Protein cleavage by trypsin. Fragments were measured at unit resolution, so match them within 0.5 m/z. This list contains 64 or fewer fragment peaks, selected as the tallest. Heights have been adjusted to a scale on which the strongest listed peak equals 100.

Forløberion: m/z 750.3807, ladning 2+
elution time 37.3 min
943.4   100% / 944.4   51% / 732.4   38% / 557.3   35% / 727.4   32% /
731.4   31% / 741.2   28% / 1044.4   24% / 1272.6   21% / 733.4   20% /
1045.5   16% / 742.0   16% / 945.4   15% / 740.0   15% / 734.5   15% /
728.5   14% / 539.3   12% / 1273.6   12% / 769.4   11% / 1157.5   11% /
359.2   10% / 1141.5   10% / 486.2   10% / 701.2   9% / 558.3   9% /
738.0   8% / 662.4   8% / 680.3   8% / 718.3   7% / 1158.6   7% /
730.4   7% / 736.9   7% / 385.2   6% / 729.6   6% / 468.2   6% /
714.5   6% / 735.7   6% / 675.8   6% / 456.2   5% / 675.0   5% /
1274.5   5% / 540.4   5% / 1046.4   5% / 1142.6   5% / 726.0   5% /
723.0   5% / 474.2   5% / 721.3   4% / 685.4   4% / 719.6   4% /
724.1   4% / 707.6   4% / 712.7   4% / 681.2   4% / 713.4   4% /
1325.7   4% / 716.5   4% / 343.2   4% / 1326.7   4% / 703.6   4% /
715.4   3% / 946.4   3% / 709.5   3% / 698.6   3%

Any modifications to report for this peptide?
None.

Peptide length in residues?
13 residues long.

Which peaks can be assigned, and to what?
| m/z | ion |
|---|---|
| 343.2 | b3 |
| 359.2 | y3 |
| 474.2 | y4 |
| 539.3 | b5-H2O |
| 557.3 | b5 |
| 558.3 | b5 M+1 |
| 701.2 | y12(2+) |
| 713.4 | y6-H2O |
| 731.4 | y6 |
| 741.2 | precursor-H2O(2+) |
| 769.4 | b7 |
| 943.4 | y8 |
| 944.4 | y8 M+1 |
| 1044.4 | y9 |
| 1045.5 | y9 M+1 |
| 1141.5 | b10 |
| 1142.6 | b10 M+1 |
| 1157.5 | y10 |
| 1158.6 | y10 M+1 |
| 1272.6 | y11 |
| 1273.6 | y11 M+1 |
| 1325.7 | b12 |
| 1326.7 | b12 M+1 |

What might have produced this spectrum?
1. VKDLTPDQEDAIR [0.90]

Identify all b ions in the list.
b3, b5, b7, b10 and b12.